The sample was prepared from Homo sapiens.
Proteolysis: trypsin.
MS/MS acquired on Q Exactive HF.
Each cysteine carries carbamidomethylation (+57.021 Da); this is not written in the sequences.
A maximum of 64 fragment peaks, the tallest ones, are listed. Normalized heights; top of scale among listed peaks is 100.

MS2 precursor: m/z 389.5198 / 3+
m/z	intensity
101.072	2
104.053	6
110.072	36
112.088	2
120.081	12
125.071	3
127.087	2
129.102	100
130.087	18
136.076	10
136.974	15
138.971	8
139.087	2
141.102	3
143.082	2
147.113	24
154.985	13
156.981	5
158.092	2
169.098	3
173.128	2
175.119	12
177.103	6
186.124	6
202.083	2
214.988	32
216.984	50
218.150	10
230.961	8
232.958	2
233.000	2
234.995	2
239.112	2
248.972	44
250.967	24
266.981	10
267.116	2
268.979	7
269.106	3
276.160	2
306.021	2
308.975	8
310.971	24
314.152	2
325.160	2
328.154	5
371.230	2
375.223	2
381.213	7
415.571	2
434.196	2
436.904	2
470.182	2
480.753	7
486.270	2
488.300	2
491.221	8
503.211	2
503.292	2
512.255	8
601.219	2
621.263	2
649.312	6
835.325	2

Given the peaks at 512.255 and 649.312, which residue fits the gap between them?
Gap of 137.057 observed, consistent with residue mass 137.059 for histidine (H).

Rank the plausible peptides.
{"GKGGSMHMYAK": "99%"}

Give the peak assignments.
- imm. M, 104.053
- imm. H, 110.072
- y1-H2O, 129.102
- y1-NH3, 130.087
- imm. Y, 136.076
- y1, 147.113
- b2-NH3, 169.098
- b2, 186.124
- GGS internal, 202.083
- y2, 218.150
- y5++, 325.160
- b7++, 328.154
- y3, 381.213
- y7++, 434.196
- y9++, 491.221
- y4, 512.255
- y5, 649.312

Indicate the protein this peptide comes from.
Pyruvate dehydrogenase E1 component subunit alpha, somatic form, mitochondrial (PDHA1, P08559), residues 148 to 158.